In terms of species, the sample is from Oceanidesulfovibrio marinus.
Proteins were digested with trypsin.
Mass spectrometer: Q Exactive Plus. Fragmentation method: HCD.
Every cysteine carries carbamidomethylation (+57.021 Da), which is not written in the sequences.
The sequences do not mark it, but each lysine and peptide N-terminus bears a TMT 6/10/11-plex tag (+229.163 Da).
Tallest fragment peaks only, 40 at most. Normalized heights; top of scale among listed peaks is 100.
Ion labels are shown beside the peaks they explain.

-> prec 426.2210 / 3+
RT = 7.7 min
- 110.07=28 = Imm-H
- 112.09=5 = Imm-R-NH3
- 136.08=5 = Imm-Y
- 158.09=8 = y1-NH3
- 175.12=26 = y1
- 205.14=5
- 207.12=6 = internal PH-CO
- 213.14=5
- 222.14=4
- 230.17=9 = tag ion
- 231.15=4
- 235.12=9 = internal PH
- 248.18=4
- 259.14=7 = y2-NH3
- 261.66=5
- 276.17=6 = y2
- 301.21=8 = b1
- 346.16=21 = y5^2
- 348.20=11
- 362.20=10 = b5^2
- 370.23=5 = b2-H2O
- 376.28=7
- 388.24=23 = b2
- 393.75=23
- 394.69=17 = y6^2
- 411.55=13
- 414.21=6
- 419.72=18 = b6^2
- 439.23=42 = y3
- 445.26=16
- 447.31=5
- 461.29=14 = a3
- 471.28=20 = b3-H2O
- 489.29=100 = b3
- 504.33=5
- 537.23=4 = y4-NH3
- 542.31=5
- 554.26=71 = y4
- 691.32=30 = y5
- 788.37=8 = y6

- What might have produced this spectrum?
  ASTPHDYTR
Certainty: 99%

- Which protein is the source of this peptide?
  GAF domain-containing protein (E8L03_14325, A0ABX6NII2), residues 4 to 12 (not unique: other genes encoding it, 1).

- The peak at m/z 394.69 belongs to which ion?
  Peak m/z 394.69 -> y6^2: the last 6 residues (PHDYTR), charge 2+.

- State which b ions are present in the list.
  b1, b2, b3, b5 and b6.